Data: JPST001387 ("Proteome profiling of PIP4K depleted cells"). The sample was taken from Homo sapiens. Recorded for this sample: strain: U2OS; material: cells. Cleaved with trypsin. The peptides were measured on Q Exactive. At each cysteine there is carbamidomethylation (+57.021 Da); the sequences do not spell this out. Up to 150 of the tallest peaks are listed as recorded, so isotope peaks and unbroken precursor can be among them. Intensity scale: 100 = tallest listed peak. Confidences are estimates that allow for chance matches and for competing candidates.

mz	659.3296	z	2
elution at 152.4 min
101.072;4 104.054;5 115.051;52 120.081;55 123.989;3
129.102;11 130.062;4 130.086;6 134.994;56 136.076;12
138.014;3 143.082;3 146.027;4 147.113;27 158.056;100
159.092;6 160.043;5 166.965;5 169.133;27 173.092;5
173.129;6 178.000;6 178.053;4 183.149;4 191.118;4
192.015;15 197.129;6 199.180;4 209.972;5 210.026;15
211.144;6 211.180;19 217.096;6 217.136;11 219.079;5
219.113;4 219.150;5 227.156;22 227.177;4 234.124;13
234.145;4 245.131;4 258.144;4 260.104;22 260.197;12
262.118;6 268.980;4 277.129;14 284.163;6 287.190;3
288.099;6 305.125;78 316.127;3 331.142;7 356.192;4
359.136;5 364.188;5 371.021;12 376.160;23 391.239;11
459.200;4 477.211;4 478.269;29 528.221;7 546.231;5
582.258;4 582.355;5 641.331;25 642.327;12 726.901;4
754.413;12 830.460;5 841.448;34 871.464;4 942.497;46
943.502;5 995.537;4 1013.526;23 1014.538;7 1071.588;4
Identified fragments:
y1+: 147.113
y2+: 260.197
y3+: 391.239
y4+: 478.269
y5+: 641.331
y6+: 754.413
y7+: 841.448
y8+: 942.497
y9+: 1013.526
b1+: 158.056
b2+: 305.125
b3+: 376.160
b4+: 477.211
y1-H2O+: 129.102
y1-NH3+: 130.086
b2-NH3+: 288.099
b3-NH3+: 359.136
b4-H2O+: 459.200
b5-H2O+: 546.231
a1+: 130.062
a2+: 277.129
int(AT): 173.092
int(FA-CO): 191.118
int(MI-CO): 217.136
int(SM): 219.079
int(FA): 219.113
int(MI): 245.131
int(SLY): 364.188
immonium M: 104.054
immonium F: 120.081
immonium Y: 136.076
y8+ isotope: 943.502
Match: (carb)-NFATSLYSMIK - 0.85
Chemical formula: C59H92N14O18S; Precursor error: +0.9 ppm; Share of listed intensity explained: 58%; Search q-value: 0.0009; Source protein: Annexin A5 (ANXA5, P08758); Taxon: Homo sapiens